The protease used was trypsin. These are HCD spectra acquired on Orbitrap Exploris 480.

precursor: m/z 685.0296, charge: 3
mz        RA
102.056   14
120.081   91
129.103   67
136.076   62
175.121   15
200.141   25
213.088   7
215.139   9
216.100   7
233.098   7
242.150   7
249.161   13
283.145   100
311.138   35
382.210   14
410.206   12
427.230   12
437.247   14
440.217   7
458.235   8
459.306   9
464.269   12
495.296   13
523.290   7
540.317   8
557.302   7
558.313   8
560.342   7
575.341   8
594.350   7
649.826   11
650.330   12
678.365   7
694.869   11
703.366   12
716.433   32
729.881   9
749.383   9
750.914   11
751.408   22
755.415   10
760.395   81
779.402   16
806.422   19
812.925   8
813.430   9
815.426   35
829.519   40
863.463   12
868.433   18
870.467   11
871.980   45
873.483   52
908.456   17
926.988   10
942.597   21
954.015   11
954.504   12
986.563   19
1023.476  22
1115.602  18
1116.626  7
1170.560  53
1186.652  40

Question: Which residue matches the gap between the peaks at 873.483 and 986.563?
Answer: The peaks are 113.080 apart, matching leucine or isoleucine (L/I) with residue mass 113.084.

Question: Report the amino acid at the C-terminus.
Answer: Lysine, K.

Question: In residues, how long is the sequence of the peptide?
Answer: Residues: 18.

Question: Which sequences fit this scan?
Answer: FYLENTVAEILGEDGRVK, probability 0.99

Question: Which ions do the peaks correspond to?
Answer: 102.056 = imm. E, 120.081 = imm. F, 129.103 = y(1)-H2O, 136.076 = imm. Y, 216.100 = internal NT, 283.145 = a(2), 311.138 = b(2), 437.247 = y(8)^2, 459.306 = y(4), 557.302 = y(5)-NH3, 558.313 = y(10)^2, 703.366 = y(6), 750.914 = y(14)^2, 760.395 = y(7), 806.422 = y(15)-H2O^2, 815.426 = y(15)^2, 863.463 = y(16)-NH3^2, 871.980 = y(16)^2, 873.483 = y(8), 986.563 = y(9), 1115.602 = y(10), 1186.652 = y(11)
Likely interfering peptide: LGANAILGVSLAAAK/2 at m/z 684.92, with 242.150 = b(3), 427.230 = b(5), 540.317 = b(6), 560.342 = y(6), 716.433 = y(8), 829.519 = y(9), 942.597 = y(10)